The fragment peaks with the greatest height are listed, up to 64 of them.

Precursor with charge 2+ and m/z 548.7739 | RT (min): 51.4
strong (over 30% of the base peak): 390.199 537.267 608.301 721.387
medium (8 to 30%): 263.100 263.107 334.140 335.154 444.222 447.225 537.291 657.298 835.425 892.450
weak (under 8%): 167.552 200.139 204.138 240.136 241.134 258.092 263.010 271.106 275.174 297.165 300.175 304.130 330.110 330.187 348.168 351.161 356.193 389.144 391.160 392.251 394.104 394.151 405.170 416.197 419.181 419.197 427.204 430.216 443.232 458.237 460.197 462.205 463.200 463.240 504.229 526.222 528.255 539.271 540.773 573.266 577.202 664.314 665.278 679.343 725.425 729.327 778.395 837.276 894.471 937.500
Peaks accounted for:
204.138  y2+
275.174  y3+
390.199  y4+
537.267  y5+
608.301  y6+
721.387  y7+
835.425  y8+
892.450  y9+
334.140  int(AFD)
356.193  int(GNIA)
391.160  int(FDAG)
447.225  int(IAFD)
Suggested sequence: GFGNIAFDAGK
Reliability: 0.99
Mods: none
Formula: C50H73N13O15
Precursor mass error: -1.5 ppm

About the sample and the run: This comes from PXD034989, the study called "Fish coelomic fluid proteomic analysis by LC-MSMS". The digesting enzyme was trypsin. Source instrument: timsTOF Pro.